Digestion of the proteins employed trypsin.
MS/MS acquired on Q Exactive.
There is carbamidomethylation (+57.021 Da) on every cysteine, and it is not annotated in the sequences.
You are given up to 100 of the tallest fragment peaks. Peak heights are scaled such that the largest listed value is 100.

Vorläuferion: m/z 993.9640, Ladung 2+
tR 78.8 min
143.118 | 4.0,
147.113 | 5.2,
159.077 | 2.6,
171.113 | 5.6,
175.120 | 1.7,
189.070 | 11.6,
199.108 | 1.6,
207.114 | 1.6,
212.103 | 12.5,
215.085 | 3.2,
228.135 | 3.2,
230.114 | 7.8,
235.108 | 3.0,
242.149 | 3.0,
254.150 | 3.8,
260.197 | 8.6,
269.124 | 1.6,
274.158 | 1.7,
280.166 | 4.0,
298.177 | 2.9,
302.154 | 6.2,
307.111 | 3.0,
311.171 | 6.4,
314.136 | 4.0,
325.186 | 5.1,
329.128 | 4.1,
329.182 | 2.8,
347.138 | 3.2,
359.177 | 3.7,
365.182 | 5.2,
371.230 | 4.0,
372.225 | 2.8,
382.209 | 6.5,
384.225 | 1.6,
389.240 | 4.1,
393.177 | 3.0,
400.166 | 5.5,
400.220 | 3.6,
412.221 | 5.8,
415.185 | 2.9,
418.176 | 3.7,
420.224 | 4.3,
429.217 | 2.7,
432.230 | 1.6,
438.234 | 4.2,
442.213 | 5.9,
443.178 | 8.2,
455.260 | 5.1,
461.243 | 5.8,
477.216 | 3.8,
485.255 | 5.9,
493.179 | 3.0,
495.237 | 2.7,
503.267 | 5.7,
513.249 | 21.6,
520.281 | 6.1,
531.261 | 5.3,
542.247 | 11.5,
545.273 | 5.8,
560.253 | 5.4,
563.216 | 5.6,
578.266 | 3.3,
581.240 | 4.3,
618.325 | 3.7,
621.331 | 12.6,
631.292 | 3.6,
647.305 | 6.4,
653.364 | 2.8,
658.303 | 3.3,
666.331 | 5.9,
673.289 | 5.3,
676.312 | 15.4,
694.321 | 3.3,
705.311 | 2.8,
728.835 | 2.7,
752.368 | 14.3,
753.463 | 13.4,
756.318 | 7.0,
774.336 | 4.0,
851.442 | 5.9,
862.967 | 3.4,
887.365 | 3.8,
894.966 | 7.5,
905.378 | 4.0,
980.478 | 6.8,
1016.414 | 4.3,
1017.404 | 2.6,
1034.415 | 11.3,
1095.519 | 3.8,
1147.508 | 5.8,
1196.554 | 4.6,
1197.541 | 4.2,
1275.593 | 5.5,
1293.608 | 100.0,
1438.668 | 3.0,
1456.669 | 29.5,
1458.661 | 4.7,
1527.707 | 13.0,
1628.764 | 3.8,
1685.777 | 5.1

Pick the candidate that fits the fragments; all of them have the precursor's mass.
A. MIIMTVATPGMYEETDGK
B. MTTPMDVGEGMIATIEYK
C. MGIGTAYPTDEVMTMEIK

Selected: C, MGIGTAYPTDEVMTMEIK. b and y ion matches: 2 for A, 1 for B and 22 for C.

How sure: 0.99
What each peak is: 1293.608 = y(11) | 1456.669 = y(12) | 513.249 = b(6)-18 | 676.312 = b(7)-18 | 752.368 = y(6) | 1527.707 = y(13) | 621.331 = y(5) | 212.103 = internal GTA-18 | 189.070 = b(2) | 542.247 = internal PTDEV | 260.197 = y(2) | 443.178 = internal PTDE | 230.114 = internal GTA | 980.478 = y(8) | 647.305 = y(11)^2 | 302.154 = b(3) | 520.281 = y(4) | 851.442 = y(7) | 442.213 = b(5)-18 | 666.331 = a(7) | 503.267 = a(6) | 171.113 = internal GI | 1275.593 = y(11)-18 | 673.289 = internal PTDEVM | 531.261 = b(6) | 147.113 = y(1) | 1685.777 = y(15) | 1196.554 = y(10) | 389.240 = y(3) | 314.136 = internal PTD | 371.230 = y(3)-18 | 143.118 = internal GI-28 | 1095.519 = y(9) | 1628.764 = y(14) | 359.177 = b(4) | 694.321 = b(7) | 228.135 = internal GIG | 1438.668 = y(12)-18 | 393.177 = internal GTAY | 235.108 = internal AY | 493.179 = internal MTME | 329.182 = internal GIGT | 728.835 = y(12)^2 | 159.077 = internal GT | 274.158 = a(3) | 199.108 = internal PT | 207.114 = internal AY-28